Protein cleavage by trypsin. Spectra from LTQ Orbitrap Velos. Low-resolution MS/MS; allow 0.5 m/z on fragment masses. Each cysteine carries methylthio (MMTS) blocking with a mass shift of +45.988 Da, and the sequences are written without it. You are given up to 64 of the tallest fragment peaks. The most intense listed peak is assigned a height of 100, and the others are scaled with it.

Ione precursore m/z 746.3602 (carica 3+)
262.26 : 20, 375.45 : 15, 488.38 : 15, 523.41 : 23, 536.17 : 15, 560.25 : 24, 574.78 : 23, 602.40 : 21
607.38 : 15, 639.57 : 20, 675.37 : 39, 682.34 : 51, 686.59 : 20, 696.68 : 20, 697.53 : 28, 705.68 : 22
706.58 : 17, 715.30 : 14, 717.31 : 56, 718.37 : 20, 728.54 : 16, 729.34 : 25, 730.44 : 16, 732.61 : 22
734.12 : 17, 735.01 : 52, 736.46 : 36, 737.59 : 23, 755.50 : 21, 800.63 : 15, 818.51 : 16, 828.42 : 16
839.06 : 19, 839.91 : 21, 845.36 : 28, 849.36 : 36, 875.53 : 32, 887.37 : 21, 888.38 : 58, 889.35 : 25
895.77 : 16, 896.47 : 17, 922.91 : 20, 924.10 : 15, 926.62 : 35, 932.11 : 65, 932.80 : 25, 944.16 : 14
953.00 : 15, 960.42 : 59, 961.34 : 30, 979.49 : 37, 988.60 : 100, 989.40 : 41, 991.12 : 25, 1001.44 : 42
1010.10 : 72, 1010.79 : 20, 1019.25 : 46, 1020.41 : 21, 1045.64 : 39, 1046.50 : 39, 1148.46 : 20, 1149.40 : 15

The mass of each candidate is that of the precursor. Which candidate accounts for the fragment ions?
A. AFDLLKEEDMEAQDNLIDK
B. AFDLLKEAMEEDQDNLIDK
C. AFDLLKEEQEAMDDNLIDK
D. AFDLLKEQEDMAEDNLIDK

B

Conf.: confident
Peaks accounted for: y4+ 488.38; y5+ 602.40; y6+ 717.31; y7+ 845.36; y8+ 960.42; y11++ 675.37; y15++ 895.77; y17++ 1010.10; b5+ 560.25; b8+ 888.38; b10+ 1148.46; b10++ 574.78; b11++ 639.57; b12++ 696.68; b14++ 818.51; b15++ 875.53; b16++ 932.11; b17++ 988.60; b16-H2O++ 922.91; b17-H2O++ 979.49; y6+ M+1 718.37; b8+ M+1 889.35; y8+ M+1 961.34; b10+ M+1 1149.40